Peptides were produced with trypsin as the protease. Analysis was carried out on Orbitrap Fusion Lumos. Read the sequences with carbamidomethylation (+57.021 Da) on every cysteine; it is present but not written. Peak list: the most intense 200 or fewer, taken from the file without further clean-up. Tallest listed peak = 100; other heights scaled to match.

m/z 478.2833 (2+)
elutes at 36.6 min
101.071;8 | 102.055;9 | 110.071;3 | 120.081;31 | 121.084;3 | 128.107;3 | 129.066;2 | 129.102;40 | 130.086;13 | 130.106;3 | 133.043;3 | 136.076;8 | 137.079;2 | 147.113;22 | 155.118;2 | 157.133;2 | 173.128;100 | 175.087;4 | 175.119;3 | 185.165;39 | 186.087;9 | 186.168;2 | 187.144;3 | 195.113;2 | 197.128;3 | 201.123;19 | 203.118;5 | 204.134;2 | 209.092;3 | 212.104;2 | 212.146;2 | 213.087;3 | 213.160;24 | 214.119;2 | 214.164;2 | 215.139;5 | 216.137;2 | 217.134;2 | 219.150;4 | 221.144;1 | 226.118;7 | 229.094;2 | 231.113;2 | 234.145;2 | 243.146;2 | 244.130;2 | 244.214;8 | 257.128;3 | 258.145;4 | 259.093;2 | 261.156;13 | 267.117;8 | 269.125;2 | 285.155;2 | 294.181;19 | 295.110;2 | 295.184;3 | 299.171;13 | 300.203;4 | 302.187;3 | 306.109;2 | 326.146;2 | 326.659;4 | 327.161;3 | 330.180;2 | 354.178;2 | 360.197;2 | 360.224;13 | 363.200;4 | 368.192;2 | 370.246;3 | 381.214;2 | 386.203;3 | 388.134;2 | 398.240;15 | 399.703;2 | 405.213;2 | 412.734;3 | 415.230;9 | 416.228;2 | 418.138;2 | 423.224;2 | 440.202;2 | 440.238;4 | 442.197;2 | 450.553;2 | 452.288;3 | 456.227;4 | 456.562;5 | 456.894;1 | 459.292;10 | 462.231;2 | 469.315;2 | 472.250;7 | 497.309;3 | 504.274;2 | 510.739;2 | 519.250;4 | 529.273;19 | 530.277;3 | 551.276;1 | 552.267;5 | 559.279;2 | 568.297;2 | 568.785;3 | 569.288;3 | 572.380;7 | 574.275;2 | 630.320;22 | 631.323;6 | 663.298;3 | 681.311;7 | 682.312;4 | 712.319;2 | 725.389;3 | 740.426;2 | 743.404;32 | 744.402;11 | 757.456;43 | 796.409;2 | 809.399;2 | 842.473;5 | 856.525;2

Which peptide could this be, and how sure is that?
IVLTGGPGGGK
Assignment confidence: 99%

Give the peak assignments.
  147.113 y1
  204.134 y2
  261.156 y3
  415.230 y5
  472.250 y6
  529.273 y7
  630.320 y8
  743.404 y9
  842.473 y10
  213.160 b2
  129.102 y1-H2O
  130.086 y1-NH3
  243.146 y3-H2O
  244.130 y3-NH3
  725.389 y9-H2O
  363.200 y9-H2O^2
  412.734 y10-H2O^2
  185.165 a2
  212.104 GGP internal
  269.125 GGPG internal
  130.106 y1-H2O 13C
  186.168 a2 13C
  214.164 b2 13C
  530.277 y7 13C
  631.323 y8 13C
  744.402 y9 13C
Another precursor seems to contribute: M(ox)FVNNKEEEFK (3+), giving y2 294.181, b2 295.110, y3 423.224, y4 552.267, y5 681.311, y6 809.399